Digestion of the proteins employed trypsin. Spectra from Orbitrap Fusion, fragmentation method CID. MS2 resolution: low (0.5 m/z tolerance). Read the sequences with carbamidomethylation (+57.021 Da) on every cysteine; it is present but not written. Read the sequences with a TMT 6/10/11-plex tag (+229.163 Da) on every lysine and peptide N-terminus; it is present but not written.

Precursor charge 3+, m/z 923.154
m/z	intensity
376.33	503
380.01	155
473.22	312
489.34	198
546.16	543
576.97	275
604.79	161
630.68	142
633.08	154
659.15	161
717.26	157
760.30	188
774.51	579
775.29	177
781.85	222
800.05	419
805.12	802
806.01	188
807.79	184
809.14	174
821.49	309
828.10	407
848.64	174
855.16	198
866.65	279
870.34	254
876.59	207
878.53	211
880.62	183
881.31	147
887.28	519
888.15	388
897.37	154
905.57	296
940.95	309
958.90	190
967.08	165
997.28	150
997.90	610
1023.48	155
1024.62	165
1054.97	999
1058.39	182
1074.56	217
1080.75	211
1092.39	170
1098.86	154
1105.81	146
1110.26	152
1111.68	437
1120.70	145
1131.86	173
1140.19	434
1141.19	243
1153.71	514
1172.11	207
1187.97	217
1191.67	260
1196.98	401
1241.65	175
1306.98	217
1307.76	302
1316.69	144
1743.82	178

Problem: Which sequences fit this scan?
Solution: {"NFSESGNFGFGIQEHIDLGIK": 0.99}

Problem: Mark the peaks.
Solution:
mz,ion
376.33,y1
473.22,b2-H2O
489.34,y2
659.15,b10++ or y16+++
774.51,y5
800.05,y12++
807.79,b13++
809.14,y20+++
940.95,b15++
958.90,y15++
997.90,b16++
1024.62,y7
1054.97,b17++
1111.68,b18++
1140.19,b19++
1153.71,y8
1196.98,b20++
1316.69,b10
1743.82,b14

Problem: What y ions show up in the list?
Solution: y1, y2, y5, y7, y8, y12, y15 and y20.

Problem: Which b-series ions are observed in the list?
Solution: b10, b13, b14, b15, b16, b17, b18, b19 and b20.